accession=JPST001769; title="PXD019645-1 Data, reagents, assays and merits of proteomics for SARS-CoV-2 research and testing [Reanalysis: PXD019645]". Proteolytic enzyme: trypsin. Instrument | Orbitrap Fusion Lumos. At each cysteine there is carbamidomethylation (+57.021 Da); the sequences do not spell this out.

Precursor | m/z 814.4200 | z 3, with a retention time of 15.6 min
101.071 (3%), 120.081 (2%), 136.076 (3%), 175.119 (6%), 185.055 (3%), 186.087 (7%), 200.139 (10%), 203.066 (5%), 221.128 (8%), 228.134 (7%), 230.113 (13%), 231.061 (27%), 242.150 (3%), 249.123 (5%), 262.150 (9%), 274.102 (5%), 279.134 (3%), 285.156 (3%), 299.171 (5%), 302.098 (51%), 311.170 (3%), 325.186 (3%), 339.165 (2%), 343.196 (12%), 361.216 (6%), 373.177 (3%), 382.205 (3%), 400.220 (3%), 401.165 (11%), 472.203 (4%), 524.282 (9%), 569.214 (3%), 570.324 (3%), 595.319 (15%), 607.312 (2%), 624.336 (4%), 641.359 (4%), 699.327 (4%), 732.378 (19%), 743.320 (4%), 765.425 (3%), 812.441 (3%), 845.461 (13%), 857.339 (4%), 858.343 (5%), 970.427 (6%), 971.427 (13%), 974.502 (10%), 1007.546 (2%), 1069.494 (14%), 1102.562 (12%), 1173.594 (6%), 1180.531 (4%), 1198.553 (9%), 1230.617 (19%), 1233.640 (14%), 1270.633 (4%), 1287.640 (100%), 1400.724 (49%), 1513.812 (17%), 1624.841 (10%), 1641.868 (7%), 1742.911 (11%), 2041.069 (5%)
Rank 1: DDAVANLTQLIGGAQELHAYSVR 0.99
Modifications: none
Elemental formula: C105H169N31O36
Monoisotopic mass: 2440.2347 Da
Precursor mass error: +1.4 ppm
Explained intensity: 78%
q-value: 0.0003
Precursor neutral mass: 2440.238 Da
Residues whose order the peaks leave open: N6-L7, S21-V22
Matched peaks:
101.071 (3%) [Q immonium], 120.081 (2%) [?], 136.076 (3%) [Y immonium], 175.119 (6%) [y1], 185.055 (3%) [?], 186.087 (7%) [int AN], 200.139 (10%) [int NL-CO], 203.066 (5%) [a2], 221.128 (8%) [?], 228.134 (7%) [int NL], 230.113 (13%) [int TQ], 231.061 (27%) [b2], 242.150 (3%) [int QL], 249.123 (5%) [?], 262.150 (9%) [?], 274.102 (5%) [a3], 279.134 (3%) [?], 285.156 (3%) [int VAN], 299.171 (5%) [int ANL], 302.098 (51%) [b3], 311.170 (3%) [?], 325.186 (3%) [int LTQ-H2O], 339.165 (2%) [?], 343.196 (12%) [int LTQ], 361.216 (6%) [y3], 373.177 (3%) [?], 382.205 (3%) [?], 400.220 (3%) [int ANLT], 401.165 (11%) [b4], 472.203 (4%) [b5], 524.282 (9%) [y4], 569.214 (3%) [b6-NH3], 570.324 (3%) [?], 595.319 (15%) [y5], 607.312 (2%) [?], 624.336 (4%) [?], 641.359 (4%) [?], 699.327 (4%) [b7], 732.378 (19%) [y6], 743.320 (4%) [?], 765.425 (3%) [?], 812.441 (3%) [?], 845.461 (13%) [y7], 857.339 (4%) [?], 858.343 (5%) [?], 970.427 (6%) [?], 971.427 (13%) [?], 974.502 (10%) [y8], 1007.546 (2%) [?], 1069.494 (14%) [?], 1102.562 (12%) [y9], 1173.594 (6%) [y10], 1180.531 (4%) [?], 1198.553 (9%) [?], 1230.617 (19%) [y11], 1233.640 (14%) [?], 1270.633 (4%) [?], 1287.640 (100%) [y12], 1400.724 (49%) [y13], 1513.812 (17%) [y14], 1624.841 (10%) [y15-NH3], 1641.868 (7%) [y15], 1742.911 (11%) [y16], 2041.069 (5%) [y19]